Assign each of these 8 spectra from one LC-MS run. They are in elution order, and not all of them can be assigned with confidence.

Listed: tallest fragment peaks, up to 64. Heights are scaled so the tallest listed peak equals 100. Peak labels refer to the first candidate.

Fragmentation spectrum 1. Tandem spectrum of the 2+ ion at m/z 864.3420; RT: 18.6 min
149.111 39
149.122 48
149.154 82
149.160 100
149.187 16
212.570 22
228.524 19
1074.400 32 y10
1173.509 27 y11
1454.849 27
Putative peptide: EAC[Carbamidomethyl]GHVSGHC[Carbamidomethyl]C[Carbamidomethyl]PGGSR (0.60)
Observed mass: 1726.669 Da

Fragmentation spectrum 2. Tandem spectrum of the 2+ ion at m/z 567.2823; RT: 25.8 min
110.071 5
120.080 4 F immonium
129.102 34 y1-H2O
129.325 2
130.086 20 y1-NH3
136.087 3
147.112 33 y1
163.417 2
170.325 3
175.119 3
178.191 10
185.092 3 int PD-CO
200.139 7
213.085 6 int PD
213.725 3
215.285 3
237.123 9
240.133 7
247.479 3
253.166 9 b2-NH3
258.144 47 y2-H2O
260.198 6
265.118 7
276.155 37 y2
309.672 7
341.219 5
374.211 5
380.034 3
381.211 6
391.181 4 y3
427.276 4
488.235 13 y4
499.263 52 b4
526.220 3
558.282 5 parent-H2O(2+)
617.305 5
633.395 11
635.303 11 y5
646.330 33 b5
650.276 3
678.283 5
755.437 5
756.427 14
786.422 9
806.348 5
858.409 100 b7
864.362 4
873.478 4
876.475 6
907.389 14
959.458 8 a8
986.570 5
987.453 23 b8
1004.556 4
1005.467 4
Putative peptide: LRNDFPDEK (0.99)
Elemental formula: C49H76N14O17; Monoisotopic mass: 1132.5513 Da; Explained intensity: 68%; Backbone bonds with an ion: 5 of 8; Organism: Homo sapiens; Observed mass: 1132.550 Da; Order taken from the database: L1-D4

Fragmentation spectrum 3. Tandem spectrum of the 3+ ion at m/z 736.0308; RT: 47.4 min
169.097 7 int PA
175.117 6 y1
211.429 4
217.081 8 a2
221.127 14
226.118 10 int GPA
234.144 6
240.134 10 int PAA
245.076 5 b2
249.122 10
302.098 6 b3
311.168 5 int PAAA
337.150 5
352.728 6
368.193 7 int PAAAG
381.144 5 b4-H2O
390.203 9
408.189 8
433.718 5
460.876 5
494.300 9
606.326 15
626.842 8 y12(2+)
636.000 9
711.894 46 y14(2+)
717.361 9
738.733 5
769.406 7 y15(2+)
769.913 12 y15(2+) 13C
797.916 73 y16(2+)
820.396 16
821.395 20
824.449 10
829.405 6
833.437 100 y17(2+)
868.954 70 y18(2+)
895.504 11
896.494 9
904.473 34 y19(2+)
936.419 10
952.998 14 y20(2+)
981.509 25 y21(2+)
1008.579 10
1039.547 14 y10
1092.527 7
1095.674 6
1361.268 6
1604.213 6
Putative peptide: DEGPAAAGDGLGRPLGPTPSQSR (0.99)
Elemental formula: C91H148N30O34; Monoisotopic mass: 2205.0774 Da; Explained intensity: 67%; Backbone bonds with an ion: 11 of 22; Organism: Homo sapiens; Observed mass: 2205.071 Da; Order taken from the database: D1-E2, G10-L11, G12-R13, P14-S22

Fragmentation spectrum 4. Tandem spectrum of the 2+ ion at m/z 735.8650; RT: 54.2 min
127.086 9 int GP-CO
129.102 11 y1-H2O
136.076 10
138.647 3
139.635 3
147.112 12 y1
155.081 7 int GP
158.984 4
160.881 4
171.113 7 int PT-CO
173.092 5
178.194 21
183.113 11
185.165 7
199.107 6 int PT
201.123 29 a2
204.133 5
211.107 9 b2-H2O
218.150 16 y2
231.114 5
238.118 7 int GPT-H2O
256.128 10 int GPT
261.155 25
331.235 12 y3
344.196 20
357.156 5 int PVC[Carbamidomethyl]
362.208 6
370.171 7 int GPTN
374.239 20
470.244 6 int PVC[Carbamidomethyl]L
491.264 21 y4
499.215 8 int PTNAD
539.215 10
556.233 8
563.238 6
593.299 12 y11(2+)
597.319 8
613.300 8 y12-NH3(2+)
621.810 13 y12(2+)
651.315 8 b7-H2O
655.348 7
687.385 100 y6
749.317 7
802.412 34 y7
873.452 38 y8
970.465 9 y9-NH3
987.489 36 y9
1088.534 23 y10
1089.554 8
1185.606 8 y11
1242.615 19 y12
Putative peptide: EVGPTNADPVC[Carbamidomethyl]LAK (0.99)
Elemental formula: C62H103N17O22S; Monoisotopic mass: 1469.7184 Da; Explained intensity: 71%; Backbone bonds with an ion: 11 of 13; Organism: Homo sapiens; Observed mass: 1469.715 Da; Order taken from the database: E1-V2, P9-V10

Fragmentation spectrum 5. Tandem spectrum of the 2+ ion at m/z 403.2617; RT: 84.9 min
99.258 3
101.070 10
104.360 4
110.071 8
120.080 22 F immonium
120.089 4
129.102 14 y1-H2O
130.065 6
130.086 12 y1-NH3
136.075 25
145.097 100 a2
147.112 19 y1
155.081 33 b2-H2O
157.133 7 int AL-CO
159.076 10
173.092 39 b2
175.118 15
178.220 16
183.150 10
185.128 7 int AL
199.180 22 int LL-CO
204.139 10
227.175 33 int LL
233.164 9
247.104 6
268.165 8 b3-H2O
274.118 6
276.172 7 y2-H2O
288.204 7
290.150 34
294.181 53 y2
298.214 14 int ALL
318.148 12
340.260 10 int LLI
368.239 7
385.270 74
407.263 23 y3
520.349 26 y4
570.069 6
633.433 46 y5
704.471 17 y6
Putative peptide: TALLIFK (0.99)
Elemental formula: C40H68N8O9; Monoisotopic mass: 804.5109 Da; Explained intensity: 65%; Backbone bonds with an ion: 6 of 6; Organism: Homo sapiens; Observed mass: 804.509 Da; Order taken from the database: none

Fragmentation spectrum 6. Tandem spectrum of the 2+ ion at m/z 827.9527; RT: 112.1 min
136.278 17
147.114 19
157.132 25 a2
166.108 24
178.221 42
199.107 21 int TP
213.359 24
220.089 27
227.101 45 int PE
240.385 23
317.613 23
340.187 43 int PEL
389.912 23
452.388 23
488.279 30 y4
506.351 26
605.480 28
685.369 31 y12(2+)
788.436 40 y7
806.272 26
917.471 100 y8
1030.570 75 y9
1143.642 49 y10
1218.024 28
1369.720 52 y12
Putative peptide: LATPELLETAQALER (0.90)
Elemental formula: C72H123N19O25; Monoisotopic mass: 1653.8938 Da; Explained intensity: 59%; Backbone bonds with an ion: 6 of 14; Organism: Homo sapiens; Observed mass: 1653.891 Da; Order taken from the database: L1-T3, P4-E5, T9-Q11, A12-R15

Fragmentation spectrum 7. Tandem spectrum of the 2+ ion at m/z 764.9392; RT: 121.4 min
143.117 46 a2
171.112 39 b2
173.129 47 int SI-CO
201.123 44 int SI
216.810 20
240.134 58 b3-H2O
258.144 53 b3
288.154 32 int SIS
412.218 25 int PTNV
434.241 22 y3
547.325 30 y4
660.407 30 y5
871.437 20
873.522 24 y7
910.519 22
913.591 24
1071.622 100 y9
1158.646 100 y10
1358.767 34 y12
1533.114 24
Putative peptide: AVSISPTNVILTWK (0.99)
Elemental formula: C71H117N17O20; Monoisotopic mass: 1527.8661 Da; Explained intensity: 86%; Backbone bonds with an ion: 8 of 13; Organism: Homo sapiens; Observed mass: 1527.864 Da; Order taken from the database: A1-V2, P6-T7, N8-V9, T12-K14

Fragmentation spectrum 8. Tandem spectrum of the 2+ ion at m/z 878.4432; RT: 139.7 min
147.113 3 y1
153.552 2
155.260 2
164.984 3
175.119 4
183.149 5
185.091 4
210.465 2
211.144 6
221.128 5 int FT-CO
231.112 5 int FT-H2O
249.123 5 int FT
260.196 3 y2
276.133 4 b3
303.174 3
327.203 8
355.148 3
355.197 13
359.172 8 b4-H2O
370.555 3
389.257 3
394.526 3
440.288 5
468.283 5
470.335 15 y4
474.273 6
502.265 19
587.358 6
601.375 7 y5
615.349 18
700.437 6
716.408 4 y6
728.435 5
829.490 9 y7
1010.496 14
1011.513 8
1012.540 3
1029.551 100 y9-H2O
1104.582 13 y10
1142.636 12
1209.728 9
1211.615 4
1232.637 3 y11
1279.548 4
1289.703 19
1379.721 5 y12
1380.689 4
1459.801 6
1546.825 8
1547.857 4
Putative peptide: GAFTFQGSMIDMPLLK (0.99)
Elemental formula: C80H126N18O22S2; Monoisotopic mass: 1754.8735 Da; Explained intensity: 45%; Backbone bonds with an ion: 10 of 15; Organism: Homo sapiens; Observed mass: 1754.872 Da; Order taken from the database: G1-F3, G7-M9, P13-L14
Likely interfering peptide: IPSGLFIPSMAVGAIAGR [z=2] - 175.119 = y1; 211.144 = b2; 355.197 = b4; 468.283 = b5; 615.349 = b6; 728.435 = b7; 1142.636 = y12; 1289.703 = y13

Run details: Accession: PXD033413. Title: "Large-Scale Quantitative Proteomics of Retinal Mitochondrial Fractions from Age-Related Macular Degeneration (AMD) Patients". Source organism: Homo sapiens. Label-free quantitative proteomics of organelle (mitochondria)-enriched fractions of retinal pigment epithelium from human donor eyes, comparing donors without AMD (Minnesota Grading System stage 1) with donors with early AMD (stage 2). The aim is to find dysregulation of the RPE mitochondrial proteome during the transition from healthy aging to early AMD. Conditions of this sample: material: retinal pigment epithelium, organelle-enriched fraction; clinical group: no AMD (Minnesota Grading System stage 1). Peptides were produced with trypsin as the protease. Analysis was carried out on Orbitrap Fusion Lumos.